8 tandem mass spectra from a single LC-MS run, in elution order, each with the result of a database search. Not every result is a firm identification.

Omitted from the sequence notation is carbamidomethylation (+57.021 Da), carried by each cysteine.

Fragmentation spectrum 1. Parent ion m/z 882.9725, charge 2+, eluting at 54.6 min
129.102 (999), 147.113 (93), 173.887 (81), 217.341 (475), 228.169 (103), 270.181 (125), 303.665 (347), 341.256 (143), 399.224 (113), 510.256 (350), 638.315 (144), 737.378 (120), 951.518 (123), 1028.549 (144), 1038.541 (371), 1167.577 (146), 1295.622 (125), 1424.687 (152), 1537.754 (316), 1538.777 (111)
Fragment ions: y1 +K at 147.113, y4 +FSE at 510.256, y5 +Q at 638.315, y6 +V at 737.378, y8 +TL at 951.518, y9 +S at 1038.541, y10 +E at 1167.577, y11 +Q at 1295.622, y12 +E at 1424.687, y13 +L at 1537.754, b2 +VK at 228.169, b3 +L at 341.256, b9 at 1028.549, y1-H2O at 129.102
First choice: VKLEQESTLVQFSEK (almost certain)
Chemical formula: C78H129N19O27; Bonds covered: 10 of 14; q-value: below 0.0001; Species: Streptococcus mutans

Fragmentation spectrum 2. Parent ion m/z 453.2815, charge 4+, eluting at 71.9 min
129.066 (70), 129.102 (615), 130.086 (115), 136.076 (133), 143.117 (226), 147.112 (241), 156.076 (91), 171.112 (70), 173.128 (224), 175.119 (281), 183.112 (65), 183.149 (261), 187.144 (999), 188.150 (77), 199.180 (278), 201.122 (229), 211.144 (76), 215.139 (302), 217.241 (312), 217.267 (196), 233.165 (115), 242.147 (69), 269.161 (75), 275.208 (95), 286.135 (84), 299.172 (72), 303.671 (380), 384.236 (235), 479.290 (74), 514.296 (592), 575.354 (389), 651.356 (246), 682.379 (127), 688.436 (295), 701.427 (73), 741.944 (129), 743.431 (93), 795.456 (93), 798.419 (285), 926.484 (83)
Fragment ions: y1 +K at 147.112, y2 +K at 275.208, y5 +NSV at 575.354, y6 +I at 688.436, y13^2 at 741.944, b2 +TL at 215.139, y1-H2O at 129.102, y1-NH3 at 130.086, a2 at 187.144, internal-PLDKDL at 682.379, a2 isotope at 188.150
First choice: TLIPLDKDLIINSVKK (highly likely)
Chemical formula: C83H148N20O24; Bonds covered: 6 of 15; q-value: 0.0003; Species: Streptococcus mutans

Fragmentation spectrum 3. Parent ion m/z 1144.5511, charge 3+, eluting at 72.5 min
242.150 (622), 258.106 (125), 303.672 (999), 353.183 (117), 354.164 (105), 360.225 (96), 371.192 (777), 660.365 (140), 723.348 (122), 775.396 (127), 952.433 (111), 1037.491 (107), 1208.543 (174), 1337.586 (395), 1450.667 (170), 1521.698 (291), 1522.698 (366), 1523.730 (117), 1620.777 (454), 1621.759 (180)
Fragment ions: y3 +NVK at 360.225, y6 +AQT at 660.365, y7 +D at 775.396, y9 +FD at 1037.491, y11 +GN at 1208.543, y12 +E at 1337.586, y13 +I at 1450.667, y14 +A at 1521.698, y15 +V at 1620.777, b2 +IQ at 242.150, b3 +E at 371.192, y28-NH3^2 at 1522.698, b3-H2O at 353.183, b3-NH3 at 354.164, internal-QE at 258.106
First choice: IQELQM[+15.9949]TTQVGDNTHVVAIEGNFDDAQTNVK (highly likely)
Chemical formula: C144H231N41O54S; Bonds covered: 11 of 30; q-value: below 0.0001; Species: Streptococcus mutans

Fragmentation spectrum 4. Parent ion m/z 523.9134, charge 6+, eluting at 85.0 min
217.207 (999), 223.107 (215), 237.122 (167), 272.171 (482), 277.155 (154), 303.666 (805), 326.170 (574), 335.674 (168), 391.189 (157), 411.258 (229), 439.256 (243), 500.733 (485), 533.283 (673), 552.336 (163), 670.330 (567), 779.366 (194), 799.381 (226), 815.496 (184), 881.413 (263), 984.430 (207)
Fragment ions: y2 +PR at 272.171, y4 +FN at 533.283, y5^2 +H at 335.674, y6 +E at 799.381, y8^2 +SN at 500.733, b15^2 at 881.413, y6-H2O^2 at 391.189, a2 at 223.107
First choice: YSNDLKDFIADNHLDLTYSNEHFNPR (about even)
Probably co-isolated: IPDIIYIVDPHKEQIAVK/4 at m/z 523.55, with b3 at 326.170, b4 at 439.256, b5 at 552.336, y7 at 815.496

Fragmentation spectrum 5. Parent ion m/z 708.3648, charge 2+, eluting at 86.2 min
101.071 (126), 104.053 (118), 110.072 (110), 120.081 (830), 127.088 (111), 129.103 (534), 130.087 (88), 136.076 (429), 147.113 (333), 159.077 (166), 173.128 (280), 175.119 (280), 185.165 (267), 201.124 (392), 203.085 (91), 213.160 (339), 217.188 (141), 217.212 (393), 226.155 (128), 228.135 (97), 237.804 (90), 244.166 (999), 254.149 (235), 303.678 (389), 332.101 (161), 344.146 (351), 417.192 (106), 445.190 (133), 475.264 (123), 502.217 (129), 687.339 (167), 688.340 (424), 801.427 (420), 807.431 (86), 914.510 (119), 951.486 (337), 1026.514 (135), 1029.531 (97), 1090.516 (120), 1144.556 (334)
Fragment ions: y1 +K at 147.113, y2 +P at 244.166, y6 at 688.340, y7 +I at 801.427, y8 +I at 914.510, y9 +D at 1029.531, y10 +D at 1144.556, b2 +AS at 159.077, b5 +LDD at 502.217, y1-H2O at 129.103, y1-NH3 at 130.087, y2-H2O at 226.155, b3-H2O at 254.149, internal-NCG at 332.101, internal-LDD at 344.146
First choice: ASLDDIINCGIPK (almost certain)
Chemical formula: C60H102N16O21S; Bonds covered: 8 of 12; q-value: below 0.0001; Species: Streptococcus mutans

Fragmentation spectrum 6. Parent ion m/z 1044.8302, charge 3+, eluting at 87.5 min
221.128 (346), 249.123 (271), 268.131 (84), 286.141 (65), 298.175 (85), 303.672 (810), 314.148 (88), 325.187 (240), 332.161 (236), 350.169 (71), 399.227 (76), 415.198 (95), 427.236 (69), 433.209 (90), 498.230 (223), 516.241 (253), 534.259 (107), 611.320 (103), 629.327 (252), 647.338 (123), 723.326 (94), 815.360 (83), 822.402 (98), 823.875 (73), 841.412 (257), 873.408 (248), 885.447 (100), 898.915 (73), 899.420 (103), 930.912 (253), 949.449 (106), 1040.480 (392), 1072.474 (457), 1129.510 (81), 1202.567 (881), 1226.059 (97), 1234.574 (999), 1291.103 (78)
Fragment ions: y7 at 949.449, y14^2 at 823.875, y15^2 +V at 873.408, y16^2 +D at 930.912, y19^2 +PAD at 1072.474, y22^2 +PNI at 1234.574, y23^2 +L at 1291.103, b2 +TF at 249.123, b3 +T at 350.169, y7-CH4SO at 885.447, y14-NH3^2 at 815.360, y15-CH4SO^2 at 841.412, y16-CH4SO^2 at 898.915, y19-CH4SO^2 at 1040.480, y22-CH4SO^2 at 1202.567, y22-NH3^2 at 1226.059, b3-H2O at 332.161, b4-H2O at 433.209, b5-H2O at 534.259, b6-H2O at 647.338, a2 at 221.128, internal-LPN at 325.187, y16-CH4SO^2 isotope at 899.420
First choice: TFTTTLPNIPADDVPLGADEDENVEM[+15.9949]RR (highly likely)
Chemical formula: C132H210N36O50S; Bonds covered: 9 of 27; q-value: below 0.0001; Species: Streptococcus mutans

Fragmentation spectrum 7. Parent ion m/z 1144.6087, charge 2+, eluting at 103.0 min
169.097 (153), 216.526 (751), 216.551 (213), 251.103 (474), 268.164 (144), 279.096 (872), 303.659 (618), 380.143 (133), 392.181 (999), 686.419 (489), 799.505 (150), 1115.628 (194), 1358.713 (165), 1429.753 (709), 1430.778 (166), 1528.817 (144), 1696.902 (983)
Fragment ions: y7 at 686.419, y8 +L at 799.505, y12 at 1115.628, y14 +EN at 1358.713, y15 +A at 1429.753, y16 +V at 1528.817, y18 +PA at 1696.902, b2 +DY at 279.096, b3 +I at 392.181, a2 at 251.103, internal-PA at 169.097, internal-PAV at 268.164
First choice: DYIVTPAVAENGSATLGNLALAK (highly likely)
Chemical formula: C101H166N26O34; Bonds covered: 9 of 22; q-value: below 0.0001; Species: Streptococcus mutans

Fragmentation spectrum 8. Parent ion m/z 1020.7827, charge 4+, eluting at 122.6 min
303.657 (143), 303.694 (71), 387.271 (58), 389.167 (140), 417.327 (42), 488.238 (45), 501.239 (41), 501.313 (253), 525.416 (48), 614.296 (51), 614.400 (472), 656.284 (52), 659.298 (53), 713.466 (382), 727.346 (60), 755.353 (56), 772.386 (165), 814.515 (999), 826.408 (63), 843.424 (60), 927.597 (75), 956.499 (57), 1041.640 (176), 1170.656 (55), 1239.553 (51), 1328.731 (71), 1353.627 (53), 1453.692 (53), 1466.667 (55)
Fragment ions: y3 +LVR at 387.271, y4 +N at 501.313, y5 +L at 614.400, y6 +V at 713.466, y7 +T at 814.515, y8 +L at 927.597, y9 +N at 1041.640, b4 at 389.167, b5 +V at 488.238, b7 +GN at 659.298, b8 +I at 772.386, b9 +A at 843.424, b10 +I at 956.499, b8-NH3 at 755.353
First choice: VSSDVGNIAIQNSSLSDIDVVDHTGDISAENLTVLNLVR (more likely than not) / VSSDVGNIAIQNSSLSNIDVVDHTGDISAENLTVLNLVR via the M+1 peak (less likely)
The evidence is split between these peptides.

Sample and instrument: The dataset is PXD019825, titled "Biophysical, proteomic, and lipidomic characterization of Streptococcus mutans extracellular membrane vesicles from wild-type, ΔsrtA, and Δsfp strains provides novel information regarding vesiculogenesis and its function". The material is from Streptococcus mutans serotype C. Conditions of this sample: material: cytoplasmic membrane; medium: Terleckyj defined medium; genotype: wild type. Cleavage enzyme: trypsin. Measurements were performed with Q Exactive HF as the instrument.